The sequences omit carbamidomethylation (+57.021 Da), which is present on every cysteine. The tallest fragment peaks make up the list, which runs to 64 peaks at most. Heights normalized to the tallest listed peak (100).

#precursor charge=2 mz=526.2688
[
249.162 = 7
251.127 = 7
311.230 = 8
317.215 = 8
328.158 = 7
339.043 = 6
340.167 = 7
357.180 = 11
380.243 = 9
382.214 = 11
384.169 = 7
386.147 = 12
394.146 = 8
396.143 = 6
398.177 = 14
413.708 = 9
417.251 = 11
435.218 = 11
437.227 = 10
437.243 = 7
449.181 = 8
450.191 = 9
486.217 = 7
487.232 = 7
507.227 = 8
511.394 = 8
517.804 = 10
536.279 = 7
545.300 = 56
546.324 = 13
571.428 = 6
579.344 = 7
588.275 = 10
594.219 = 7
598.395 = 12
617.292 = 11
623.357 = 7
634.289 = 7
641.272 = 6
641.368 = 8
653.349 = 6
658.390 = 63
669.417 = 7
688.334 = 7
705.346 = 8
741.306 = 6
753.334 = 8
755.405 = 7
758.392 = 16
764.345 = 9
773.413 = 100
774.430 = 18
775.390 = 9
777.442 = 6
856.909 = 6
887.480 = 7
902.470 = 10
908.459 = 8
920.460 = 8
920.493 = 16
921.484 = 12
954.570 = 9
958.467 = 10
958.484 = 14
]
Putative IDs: {"MFDIQEIR": 0.99}
Modifications: none; Formula: C46H74N12O14S; Precursor error: +5.9 ppm; Observed mass: 1050.523 Da
Ions assigned:
[
249.162 = 7 <unassigned>
251.127 = 7 <unassigned>
311.230 = 8 <unassigned>
317.215 = 8 <unassigned>
328.158 = 7 <unassigned>
339.043 = 6 <unassigned>
340.167 = 7 <unassigned>
357.180 = 11 <DIQ internal>
380.243 = 9 <unassigned>
382.214 = 11 <unassigned>
384.169 = 7 <unassigned>
386.147 = 12 <unassigned>
394.146 = 8 <b3>
396.143 = 6 <unassigned>
398.177 = 14 <unassigned>
413.708 = 9 <unassigned>
417.251 = 11 <y3>
435.218 = 11 <unassigned>
437.227 = 10 <unassigned>
437.243 = 7 <unassigned>
449.181 = 8 <unassigned>
450.191 = 9 <unassigned>
486.217 = 7 <DIQE internal>
487.232 = 7 <unassigned>
507.227 = 8 <b4>
511.394 = 8 <unassigned>
517.804 = 10 <unassigned>
536.279 = 7 <unassigned>
545.300 = 56 <y4>
546.324 = 13 <unassigned>
571.428 = 6 <unassigned>
579.344 = 7 <unassigned>
588.275 = 10 <unassigned>
594.219 = 7 <unassigned>
598.395 = 12 <unassigned>
617.292 = 11 <unassigned>
623.357 = 7 <unassigned>
634.289 = 7 <unassigned>
641.272 = 6 <unassigned>
641.368 = 8 <y5-NH3>
653.349 = 6 <unassigned>
658.390 = 63 <y5>
669.417 = 7 <unassigned>
688.334 = 7 <unassigned>
705.346 = 8 <unassigned>
741.306 = 6 <unassigned>
753.334 = 8 <unassigned>
755.405 = 7 <y6-H2O>
758.392 = 16 <unassigned>
764.345 = 9 <unassigned>
773.413 = 100 <y6>
774.430 = 18 <unassigned>
775.390 = 9 <unassigned>
777.442 = 6 <unassigned>
856.909 = 6 <unassigned>
887.480 = 7 <unassigned>
902.470 = 10 <y7-H2O>
908.459 = 8 <unassigned>
920.460 = 8 <unassigned>
920.493 = 16 <y7>
921.484 = 12 <unassigned>
954.570 = 9 <unassigned>
958.467 = 10 <unassigned>
958.484 = 14 <unassigned>
]

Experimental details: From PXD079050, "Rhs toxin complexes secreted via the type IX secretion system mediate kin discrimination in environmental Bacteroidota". Biological source: Chryseobacterium nematophagum. The sample: material: culture supernatant (secreted proteins); genotype: wild type; time: overnight culture; extract: TCA precipitation. Cleaved with trypsin. Measured on timsTOF HT.